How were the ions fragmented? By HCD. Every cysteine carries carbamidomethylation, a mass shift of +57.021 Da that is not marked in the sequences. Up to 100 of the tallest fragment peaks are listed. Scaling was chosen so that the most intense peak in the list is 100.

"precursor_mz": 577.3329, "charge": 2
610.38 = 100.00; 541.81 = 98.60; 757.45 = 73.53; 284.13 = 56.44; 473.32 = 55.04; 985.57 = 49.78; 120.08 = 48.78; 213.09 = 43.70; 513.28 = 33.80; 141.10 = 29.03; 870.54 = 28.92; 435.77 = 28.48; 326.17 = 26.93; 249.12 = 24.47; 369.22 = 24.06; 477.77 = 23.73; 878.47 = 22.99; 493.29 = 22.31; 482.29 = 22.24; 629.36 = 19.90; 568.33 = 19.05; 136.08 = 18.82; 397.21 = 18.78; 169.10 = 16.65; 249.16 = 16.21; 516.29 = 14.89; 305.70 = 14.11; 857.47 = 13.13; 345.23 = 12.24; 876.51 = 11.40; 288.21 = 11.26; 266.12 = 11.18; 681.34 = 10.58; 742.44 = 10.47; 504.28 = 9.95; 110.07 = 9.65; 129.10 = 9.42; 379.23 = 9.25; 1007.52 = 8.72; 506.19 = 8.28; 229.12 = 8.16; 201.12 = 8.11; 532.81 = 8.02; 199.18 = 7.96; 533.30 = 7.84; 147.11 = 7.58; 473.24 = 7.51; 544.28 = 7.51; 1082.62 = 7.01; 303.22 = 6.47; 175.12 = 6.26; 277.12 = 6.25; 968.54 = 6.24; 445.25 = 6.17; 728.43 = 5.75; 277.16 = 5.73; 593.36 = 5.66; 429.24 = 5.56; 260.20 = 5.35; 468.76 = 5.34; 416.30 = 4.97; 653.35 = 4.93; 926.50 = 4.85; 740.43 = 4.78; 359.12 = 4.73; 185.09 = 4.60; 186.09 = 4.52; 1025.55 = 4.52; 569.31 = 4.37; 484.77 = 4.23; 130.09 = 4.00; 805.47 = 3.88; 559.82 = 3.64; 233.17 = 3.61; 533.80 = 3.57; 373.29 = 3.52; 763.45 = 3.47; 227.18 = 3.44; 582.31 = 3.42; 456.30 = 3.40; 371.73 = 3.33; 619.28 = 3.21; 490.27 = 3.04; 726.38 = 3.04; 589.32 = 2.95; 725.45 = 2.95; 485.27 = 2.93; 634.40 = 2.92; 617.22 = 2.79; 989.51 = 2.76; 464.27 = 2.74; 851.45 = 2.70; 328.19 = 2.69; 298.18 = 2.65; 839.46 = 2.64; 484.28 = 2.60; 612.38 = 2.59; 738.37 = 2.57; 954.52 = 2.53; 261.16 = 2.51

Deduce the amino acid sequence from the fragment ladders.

Neutral mass 1152.651 Da (precursor m/z 577.3329, 2+).

The y series is read from the C-terminus and starts from water plus a proton (19.018):
y1 147.11: +128.09 = K
y2 303.22: +156.11 = R
y3 416.30: +113.08 = L/I
y4 473.32: +57.02 = G
y5 610.38: +137.06 = H
y6 757.45: +147.07 = F
y7 870.54: +113.09 = L/I
y8 985.57: +115.03 = D
y9 1082.62: +97.05 = P
Going from the last y ion to the whole peptide (MH+): 71.04 = A

The b series goes from the N-terminus, and its starting value is a proton (1.007):
b2 169.10: +168.09 = a gap, perhaps A + P
b3 284.13: +115.03 = D
b4 397.21: +113.08 = L/I
b5 544.28: +147.07 = F
b6 681.34: +137.06 = H
b7 738.37: +57.03 = G
b8 851.45: +113.08 = L/I
Spacing between the final b ion and MH+ minus water: 284.20 = a gap, perhaps K + R

Match: APDLFHGLRK, calculated mass 1152.640 Da. The steps do not tell L from I, so the letters chosen there are not shown by the ladders.

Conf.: almost certain
Peak labels:
110.07: immonium H
120.08: immonium F
129.10: y1-H2O+
130.09: y1-NH3+
141.10: a2+
147.11: y1+
169.10: b2+
185.09: int PD-CO
201.12: int DL-CO
213.09: int PD
229.12: int DL
233.17: int LF-CO
261.16: int LF
266.12: b3-H2O+
284.13: b3+
303.22: y2+
305.70: y5++
326.17: int PDL
369.22: a4+
379.23: y6++
397.21: b4+
416.30: y3+
435.77: y7++
456.30: y4-NH3+
464.27: int HGLR
473.24: int PDLF
473.32: y4+
484.28: y8-H2O++
484.77: y8-NH3++
493.29: y8++
504.28: b9++
516.29: a5+
532.81: y9-H2O++
533.30: y9-NH3++
541.81: y9++
544.28: b5+
568.33: precursor-H2O++
593.36: y5-NH3+
610.38: y5+
653.35: a6+
681.34: b6+
738.37: b7+
757.45: y6+
851.45: b8+
870.54: y7+
968.54: y8-NH3+
985.57: y8+
1082.62: y9+